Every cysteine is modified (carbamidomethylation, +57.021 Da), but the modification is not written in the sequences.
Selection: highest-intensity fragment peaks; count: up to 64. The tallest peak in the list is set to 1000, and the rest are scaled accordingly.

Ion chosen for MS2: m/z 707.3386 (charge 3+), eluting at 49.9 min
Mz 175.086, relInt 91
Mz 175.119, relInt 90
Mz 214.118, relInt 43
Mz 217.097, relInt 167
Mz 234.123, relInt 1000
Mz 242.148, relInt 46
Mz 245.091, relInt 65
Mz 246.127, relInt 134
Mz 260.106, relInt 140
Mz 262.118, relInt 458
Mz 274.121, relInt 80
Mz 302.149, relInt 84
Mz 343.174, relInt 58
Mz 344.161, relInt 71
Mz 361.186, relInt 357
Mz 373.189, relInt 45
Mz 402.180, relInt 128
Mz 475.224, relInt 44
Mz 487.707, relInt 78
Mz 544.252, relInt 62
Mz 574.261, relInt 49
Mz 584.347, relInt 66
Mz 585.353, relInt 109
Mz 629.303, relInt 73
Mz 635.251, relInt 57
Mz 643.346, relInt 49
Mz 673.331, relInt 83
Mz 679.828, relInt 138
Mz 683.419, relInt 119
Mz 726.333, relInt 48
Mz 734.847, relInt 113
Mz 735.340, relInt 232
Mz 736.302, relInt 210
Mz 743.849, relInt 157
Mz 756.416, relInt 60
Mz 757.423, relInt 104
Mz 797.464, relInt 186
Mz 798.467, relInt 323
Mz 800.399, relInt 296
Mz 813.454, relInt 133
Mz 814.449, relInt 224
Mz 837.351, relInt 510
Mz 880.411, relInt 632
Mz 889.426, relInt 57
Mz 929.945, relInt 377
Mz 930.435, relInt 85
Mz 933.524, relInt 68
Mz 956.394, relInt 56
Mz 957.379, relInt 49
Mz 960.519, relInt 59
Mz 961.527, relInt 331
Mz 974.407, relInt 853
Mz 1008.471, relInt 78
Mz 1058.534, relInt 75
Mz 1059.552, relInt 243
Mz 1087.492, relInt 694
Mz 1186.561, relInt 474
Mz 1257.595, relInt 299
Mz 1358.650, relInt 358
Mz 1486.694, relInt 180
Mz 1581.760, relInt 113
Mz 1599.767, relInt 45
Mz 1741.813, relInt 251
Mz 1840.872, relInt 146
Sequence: NFVCLQTAVLHTTCNGER
How sure: 99%
Modifications: only the fixed ones; Formula: C88H142N28O29S2; Theoretical neutral mass: 2118.9939 Da; Mass error: +0.0 ppm; Cleavages seen: 15 of 17; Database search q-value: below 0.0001; Protein's organism: Sordaria macrospora; Precursor neutral mass: 2118.994 Da
Peak labels:
mz,ion
175.119,y1
234.123,a2
242.148,internal LQ
245.091,b2-NH3
246.127,internal CL-CO
260.106,internal VC
262.118,b2
274.121,internal CL
343.174,b3-H2O
344.161,b3-NH3
361.186,b3
373.189,internal VCL
402.180,internal CLQ
475.224,y4
487.707,y8 2+
544.252,y9 2+
629.303,y11 2+
635.251,y5
679.828,y12 2+
734.847,y13-H2O 2+
735.340,y13-NH3 2+
736.302,y6
743.849,y13 2+
800.399,y14 2+
837.351,y7
880.411,b15 2+
929.945,y16 2+
956.394,y8-H2O
957.379,y8-NH3
974.407,y8
1087.492,y9
1186.561,y10
1257.595,y11
1358.650,y12
1486.694,y13
1581.760,y14-H2O
1599.767,y14
1741.813,b15-H2O
1840.872,y16-H2O
Probable co-eluting peptide: RGASVIVNYVSSAGPANEVVK (3+, m/z 706.38): b6 584.347, b7 683.419, b8 797.464, b9 960.519

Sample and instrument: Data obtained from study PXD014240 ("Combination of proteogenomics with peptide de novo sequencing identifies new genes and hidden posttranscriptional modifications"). The biological source of the sample is Sordaria macrospora. Conditions of this sample: strain: R19027 (wild type); genotype: wild type; genome: PRJNA391581; material: mycelium; time: 7 days; medium: BMM liquid medium; method: trypsin digestion, pH 8. The proteins had been digested by trypsin.